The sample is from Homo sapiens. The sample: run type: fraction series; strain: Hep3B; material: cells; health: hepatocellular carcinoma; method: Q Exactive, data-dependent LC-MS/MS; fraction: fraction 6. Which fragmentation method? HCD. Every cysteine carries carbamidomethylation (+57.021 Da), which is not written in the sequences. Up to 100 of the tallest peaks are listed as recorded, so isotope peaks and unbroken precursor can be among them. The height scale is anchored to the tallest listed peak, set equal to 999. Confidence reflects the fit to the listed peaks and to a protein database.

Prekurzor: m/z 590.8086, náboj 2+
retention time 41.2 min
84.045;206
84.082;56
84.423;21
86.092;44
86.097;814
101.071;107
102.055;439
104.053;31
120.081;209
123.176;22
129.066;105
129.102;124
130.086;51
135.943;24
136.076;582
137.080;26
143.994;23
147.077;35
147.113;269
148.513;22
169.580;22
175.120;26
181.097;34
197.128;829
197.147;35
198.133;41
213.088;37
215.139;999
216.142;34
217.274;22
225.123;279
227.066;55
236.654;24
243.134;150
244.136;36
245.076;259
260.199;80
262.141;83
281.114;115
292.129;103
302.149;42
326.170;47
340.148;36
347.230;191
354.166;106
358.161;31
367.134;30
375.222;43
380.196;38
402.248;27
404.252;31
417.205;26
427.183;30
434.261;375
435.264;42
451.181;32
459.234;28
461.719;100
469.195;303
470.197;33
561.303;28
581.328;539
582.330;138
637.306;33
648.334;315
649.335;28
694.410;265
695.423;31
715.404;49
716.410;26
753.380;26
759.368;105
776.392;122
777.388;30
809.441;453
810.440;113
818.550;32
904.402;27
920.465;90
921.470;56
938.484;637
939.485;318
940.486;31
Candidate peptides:
1. (ac)-VTEDLFSSLK, 99%
Chemical formula: C53H85N11O19 | Precursor error: +0.3 ppm | Matched intensity: 68% | Bond coverage: 8 of 9 | From protein: Nck-associated protein 1-like (NCKAP1L, P55160) | Residues: 304-313 | Taxon: Homo sapiens | Measured neutral mass: 1179.603 Da
Peak annotations: 84.045 [Imm-E-H2O], 84.082 [Imm-K-NH3], 86.097 [Imm-L/I], 102.055 [Imm-E], 120.081 [Imm-F], 129.102 [y1-H2O], 130.086 [y1-NH3], 147.113 [y1], 215.139 [a2], 216.142 [a2 M+1], 225.123 [b2-H2O], 227.066 [ED-H2O internal], 243.134 [b2], 244.136 [b2 M+1], 245.076 [ED internal], 260.199 [y2], 340.148 [EDL-H2O internal], 347.230 [y3], 354.166 [b3-H2O], 358.161 [EDL internal], 434.261 [y4], 435.264 [y4 M+1], 469.195 [b4-H2O], 470.197 [b4-H2O M+1], 581.328 [y5], 582.330 [y5 M+1], 694.410 [y6], 809.441 [y7], 810.440 [y7 M+1], 920.465 [y8-H2O], 921.470 [y8-H2O M+1], 938.484 [y8], 939.485 [y8 M+1], 940.486 [y8 M+2]